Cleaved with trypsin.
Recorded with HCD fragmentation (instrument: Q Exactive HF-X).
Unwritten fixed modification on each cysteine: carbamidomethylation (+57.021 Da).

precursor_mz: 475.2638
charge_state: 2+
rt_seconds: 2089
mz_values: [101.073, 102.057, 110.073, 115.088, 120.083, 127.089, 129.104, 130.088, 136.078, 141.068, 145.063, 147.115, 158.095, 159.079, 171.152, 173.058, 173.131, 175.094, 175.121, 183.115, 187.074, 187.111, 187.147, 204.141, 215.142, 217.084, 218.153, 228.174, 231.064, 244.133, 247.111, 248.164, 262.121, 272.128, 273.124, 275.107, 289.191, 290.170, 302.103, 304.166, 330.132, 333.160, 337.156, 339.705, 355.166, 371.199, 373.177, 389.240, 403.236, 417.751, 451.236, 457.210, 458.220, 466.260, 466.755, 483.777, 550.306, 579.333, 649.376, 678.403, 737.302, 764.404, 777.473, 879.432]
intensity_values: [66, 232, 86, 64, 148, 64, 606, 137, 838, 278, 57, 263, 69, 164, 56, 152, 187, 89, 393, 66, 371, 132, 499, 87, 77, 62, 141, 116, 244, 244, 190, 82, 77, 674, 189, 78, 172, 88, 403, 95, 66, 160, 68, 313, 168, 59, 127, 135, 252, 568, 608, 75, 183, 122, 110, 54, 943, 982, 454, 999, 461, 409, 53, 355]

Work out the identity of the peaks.
imm. E 102.057, imm. F 120.083, a_2 145.063, y_1-17 158.095, b_2 173.058, y_1 175.121, a_3 244.133, b_3 272.128, y_4^2 290.170, y_2 304.166, y_5^2 339.705, b_4 371.199, y_6^2 389.240, y_7^2 417.751, y_3 451.236, precursor-18^2 466.260, precursor-17^2 466.755, y_4 579.333, y_5 678.403, y_6 777.473

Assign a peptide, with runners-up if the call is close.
{"DGVVKFER": "99%"}